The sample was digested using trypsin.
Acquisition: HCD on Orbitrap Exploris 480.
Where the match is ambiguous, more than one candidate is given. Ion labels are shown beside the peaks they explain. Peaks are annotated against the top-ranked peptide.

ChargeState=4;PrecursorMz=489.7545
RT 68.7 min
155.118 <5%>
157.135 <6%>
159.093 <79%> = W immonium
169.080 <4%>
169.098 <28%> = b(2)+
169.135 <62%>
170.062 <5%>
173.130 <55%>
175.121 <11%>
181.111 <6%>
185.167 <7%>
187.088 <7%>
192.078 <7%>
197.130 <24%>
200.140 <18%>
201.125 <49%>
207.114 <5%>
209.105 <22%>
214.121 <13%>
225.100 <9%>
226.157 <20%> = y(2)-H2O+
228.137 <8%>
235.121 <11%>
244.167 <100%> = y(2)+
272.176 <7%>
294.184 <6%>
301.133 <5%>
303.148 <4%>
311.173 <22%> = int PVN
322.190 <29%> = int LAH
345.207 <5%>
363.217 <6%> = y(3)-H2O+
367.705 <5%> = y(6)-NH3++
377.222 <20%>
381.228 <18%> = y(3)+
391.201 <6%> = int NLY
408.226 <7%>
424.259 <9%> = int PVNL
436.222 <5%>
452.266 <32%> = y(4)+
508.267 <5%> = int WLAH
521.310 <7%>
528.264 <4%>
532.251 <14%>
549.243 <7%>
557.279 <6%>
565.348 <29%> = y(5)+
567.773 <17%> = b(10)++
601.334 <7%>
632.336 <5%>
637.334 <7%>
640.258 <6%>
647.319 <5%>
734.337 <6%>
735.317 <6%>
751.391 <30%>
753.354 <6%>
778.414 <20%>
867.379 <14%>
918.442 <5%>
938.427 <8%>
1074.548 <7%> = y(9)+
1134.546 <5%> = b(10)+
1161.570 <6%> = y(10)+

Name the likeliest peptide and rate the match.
{"APVNLYHSHDAWLAHPK": "very high"}